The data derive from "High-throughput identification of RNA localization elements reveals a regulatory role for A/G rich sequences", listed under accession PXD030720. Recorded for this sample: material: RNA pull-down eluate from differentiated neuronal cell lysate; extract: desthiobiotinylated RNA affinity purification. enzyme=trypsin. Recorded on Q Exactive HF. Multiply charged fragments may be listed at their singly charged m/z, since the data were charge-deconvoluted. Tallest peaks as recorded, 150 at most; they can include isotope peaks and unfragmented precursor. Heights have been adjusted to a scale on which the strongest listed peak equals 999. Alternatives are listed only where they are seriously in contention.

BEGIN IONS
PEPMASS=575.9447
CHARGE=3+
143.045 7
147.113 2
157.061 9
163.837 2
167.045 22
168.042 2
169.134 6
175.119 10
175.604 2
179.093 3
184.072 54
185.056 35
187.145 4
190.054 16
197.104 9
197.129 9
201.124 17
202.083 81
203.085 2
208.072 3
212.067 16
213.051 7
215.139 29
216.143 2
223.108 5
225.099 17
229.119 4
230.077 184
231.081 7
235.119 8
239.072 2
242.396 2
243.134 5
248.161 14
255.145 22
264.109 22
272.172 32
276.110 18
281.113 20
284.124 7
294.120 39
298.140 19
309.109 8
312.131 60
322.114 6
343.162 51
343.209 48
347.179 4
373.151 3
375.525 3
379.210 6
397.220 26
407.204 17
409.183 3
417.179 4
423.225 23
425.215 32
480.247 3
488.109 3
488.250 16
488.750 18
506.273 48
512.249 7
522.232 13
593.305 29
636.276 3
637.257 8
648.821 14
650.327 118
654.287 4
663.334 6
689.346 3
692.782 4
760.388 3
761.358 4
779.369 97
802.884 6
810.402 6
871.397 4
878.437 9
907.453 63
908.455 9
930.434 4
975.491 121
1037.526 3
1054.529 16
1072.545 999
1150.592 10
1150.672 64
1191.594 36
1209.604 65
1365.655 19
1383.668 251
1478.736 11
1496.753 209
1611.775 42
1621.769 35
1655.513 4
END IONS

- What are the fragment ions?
  175.119,y1
272.172,y2
343.209,y3
506.273,y4
593.305,y5
650.327,y6
779.369,y7
878.437,y8
975.491,y9
488.250,y9++
1072.545,y10
1209.604,y11
648.821,y12++
1383.668,y13
1496.753,y14
1611.775,y15
230.077,b2
343.162,b3
654.287,b6
255.145,y2-NH3
761.358,y7-H2O
1054.529,y10-H2O
1191.594,y11-H2O
1365.655,y13-H2O
1478.736,y14-H2O
212.067,b2-H2O
213.051,b2-NH3
636.276,b6-H2O
637.257,b6-NH3
930.434,b9-NH3
202.083,a2
169.134,PV-CO internal
197.104,SH-CO internal
197.129,PV internal
201.124,IS internal
225.099,SH internal
229.119,DI internal
235.119,HP internal
294.120,SSH-H2O internal
312.131,SSH internal
409.183,SSHP internal
423.225,PPVE internal
425.215,ISSH internal
480.247,PPVEG internal
203.085,a2 13C
231.081,b2 13C
488.750,y9++ 13C

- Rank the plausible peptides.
  NDISSHPPVEGSYAPR - 99%